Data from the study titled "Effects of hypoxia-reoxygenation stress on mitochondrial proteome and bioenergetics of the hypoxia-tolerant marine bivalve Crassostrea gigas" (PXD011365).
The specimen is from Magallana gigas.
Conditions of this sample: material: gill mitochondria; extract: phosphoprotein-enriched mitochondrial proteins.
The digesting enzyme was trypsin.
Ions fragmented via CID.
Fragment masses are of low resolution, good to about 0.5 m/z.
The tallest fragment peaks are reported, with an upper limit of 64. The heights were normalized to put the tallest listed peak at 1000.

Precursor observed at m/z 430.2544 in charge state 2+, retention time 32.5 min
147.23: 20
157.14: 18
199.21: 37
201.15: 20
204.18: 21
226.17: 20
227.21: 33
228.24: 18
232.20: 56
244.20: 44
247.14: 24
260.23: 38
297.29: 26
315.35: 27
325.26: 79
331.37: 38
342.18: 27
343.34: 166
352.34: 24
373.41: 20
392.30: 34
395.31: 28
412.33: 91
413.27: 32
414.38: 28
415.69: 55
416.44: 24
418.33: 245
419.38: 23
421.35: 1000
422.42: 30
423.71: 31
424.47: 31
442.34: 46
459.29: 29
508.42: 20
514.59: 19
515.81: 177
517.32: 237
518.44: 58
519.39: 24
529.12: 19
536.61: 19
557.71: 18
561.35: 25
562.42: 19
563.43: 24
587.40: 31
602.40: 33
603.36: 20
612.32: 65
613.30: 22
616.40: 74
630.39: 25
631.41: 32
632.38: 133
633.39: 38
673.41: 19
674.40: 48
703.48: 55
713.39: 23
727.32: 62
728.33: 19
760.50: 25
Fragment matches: 232.20 -> y2; 331.37 -> y3; 418.33 -> y4; 517.32 -> y5; 616.40 -> y6; 703.48 -> y7; 760.50 -> y8; 244.20 -> b3; 343.34 -> b4; 442.34 -> b5; 226.17 -> b3-H2O; 325.26 -> b4-H2O; 421.35 -> prec-H2O++; 419.38 -> y4 13C; 518.44 -> y5 13C
Shortlist:
- VGSVVSVGR (99%)
Modifications: none
Elemental formula: C36H66N12O12
Calculated monoisotopic mass: 858.4923 Da
Precursor mass error: +2.2 ppm
Matched intensity: 56%
Bonds covered: 7 of 8
Neutral mass: 858.494 Da
Residues the ladder does not order: G8-R9